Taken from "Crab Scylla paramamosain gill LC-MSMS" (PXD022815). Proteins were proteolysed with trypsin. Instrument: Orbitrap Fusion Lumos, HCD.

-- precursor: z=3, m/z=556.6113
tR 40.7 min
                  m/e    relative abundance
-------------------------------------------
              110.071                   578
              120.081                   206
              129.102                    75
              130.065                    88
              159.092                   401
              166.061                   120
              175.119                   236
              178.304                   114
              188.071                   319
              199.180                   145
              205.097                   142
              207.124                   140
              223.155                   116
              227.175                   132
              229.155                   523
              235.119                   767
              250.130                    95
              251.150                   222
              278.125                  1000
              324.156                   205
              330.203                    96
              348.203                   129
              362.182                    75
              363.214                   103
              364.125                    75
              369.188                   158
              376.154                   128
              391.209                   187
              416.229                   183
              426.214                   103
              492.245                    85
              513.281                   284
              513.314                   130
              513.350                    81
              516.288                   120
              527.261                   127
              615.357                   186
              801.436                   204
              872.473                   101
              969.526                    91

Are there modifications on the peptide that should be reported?
Yes, as follows: oxidation on M1.

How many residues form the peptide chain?
14 residues long.

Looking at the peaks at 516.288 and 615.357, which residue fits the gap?
Delta = 99.069; match: valine (V) (residue mass 99.068).

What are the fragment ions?
175.119  y1 +R
516.288  y4 +NNI
615.357  y5 +V
801.436  y6 +W
872.473  y7 +A
969.526  y8 +P
376.154  b3 +M(+15.99)EV
159.092  imm W

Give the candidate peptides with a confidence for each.
1. M(+15.99)EVPPEPAWVNNIR - 0.98

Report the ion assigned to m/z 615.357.
The ion y5 accounts for m/z 615.357: the last 5 residues (VNNIR), charge 1+.

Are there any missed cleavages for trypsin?
There are none.